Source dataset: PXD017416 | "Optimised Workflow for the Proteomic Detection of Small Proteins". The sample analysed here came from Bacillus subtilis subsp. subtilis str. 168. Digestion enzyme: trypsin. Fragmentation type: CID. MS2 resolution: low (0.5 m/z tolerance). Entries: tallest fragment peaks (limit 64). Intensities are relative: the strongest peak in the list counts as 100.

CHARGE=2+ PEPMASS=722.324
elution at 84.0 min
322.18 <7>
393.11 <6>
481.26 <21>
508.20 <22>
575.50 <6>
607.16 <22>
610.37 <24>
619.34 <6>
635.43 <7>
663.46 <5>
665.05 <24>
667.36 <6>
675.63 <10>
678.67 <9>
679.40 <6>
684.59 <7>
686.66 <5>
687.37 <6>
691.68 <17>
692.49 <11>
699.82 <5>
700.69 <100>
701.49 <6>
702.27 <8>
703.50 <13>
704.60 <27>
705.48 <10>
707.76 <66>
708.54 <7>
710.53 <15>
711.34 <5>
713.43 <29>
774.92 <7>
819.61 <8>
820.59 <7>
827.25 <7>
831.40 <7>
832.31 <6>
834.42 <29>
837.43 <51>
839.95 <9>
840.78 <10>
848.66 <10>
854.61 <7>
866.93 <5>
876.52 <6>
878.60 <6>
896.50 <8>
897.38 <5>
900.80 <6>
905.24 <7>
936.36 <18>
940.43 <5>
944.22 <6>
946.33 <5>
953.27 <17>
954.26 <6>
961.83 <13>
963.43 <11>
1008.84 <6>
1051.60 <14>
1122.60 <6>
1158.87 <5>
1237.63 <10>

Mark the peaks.
481.26: y4+, 610.37: y5+, 837.43: y7+, 1051.60: y9+, 1122.60: y10+, 1237.63: y11+, 619.34: y11++, 322.18: b2+, 393.11: b3+, 508.20: b4+, 607.16: b5+, 834.42: b7+, 963.43: b8+, 946.33: b8-NH3+, 713.43: p-H2O++

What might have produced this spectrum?
(+43.01)-YDADVNLEYNGK
Conf.: good, 85%

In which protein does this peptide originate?
Phosphocarrier protein HPr (ptsH, P08877), residues 29 to 40.